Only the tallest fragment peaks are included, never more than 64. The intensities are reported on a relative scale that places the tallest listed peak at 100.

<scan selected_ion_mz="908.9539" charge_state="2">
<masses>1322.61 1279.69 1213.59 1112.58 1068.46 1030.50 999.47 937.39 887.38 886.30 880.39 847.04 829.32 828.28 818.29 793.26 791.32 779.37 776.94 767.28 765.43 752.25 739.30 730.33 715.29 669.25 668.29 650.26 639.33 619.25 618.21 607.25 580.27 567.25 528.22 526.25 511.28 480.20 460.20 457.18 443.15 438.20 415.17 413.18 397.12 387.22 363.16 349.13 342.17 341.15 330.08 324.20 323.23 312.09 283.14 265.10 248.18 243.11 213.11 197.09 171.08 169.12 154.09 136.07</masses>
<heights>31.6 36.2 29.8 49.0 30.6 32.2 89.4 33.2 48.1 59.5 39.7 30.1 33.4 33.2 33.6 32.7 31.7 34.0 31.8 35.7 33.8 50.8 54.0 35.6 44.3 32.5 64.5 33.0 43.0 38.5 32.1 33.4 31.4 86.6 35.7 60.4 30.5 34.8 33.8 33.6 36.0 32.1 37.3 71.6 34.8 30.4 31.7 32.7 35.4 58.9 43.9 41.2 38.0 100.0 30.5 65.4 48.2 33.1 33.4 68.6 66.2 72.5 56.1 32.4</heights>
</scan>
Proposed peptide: EYPVDTLIFATGFDTK
Confidence in the match: 99%
Mass error: +0.1 ppm
Explained intensity: 26%
Bond coverage: 9 of 15
Organism: Trichodesmium erythraeum
Stretches of unproven order: E1-D5, G12-F13, T15-K16
Interpreted peaks:
| m/z | ion |
|---|---|
| 136.07 | Imm-Y |
| 248.18 | y2 |
| 265.10 | a2 |
| 363.16 | y3 |
| 567.25 | y5 |
| 607.25 | y11^2 |
| 668.29 | y6 |
| 669.25 | y6 isotope |
| 739.30 | y7 |
| 818.29 | b7 |
| 886.30 | y8 |
| 999.47 | y9 |
| 1112.58 | y10 |
| 1213.59 | y11 |

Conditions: Source organism: Trichodesmium erythraeum IMS101. Trichodesmium erythraeum IMS101 was grown under replete, iron-limited, phosphorus-limited and Fe/P co-limited conditions. Cell lines had been selected under 380 or 750 ppm CO2 for about 7 years. The study compares label-free proteomes across nutrient and CO2 treatments with three biological replicates each. Proteins extracted, embedded in polyacrylamide tube gel, reduced, alkylated, trypsin digested, peptides extracted; label-free LC-MS/MS on Orbitrap Fusion. Conditions of this sample: strain: IMS101. Cleavage enzyme: trypsin. The instrument in this experiment was Orbitrap Fusion. Fragment tolerance: 0.5 m/z.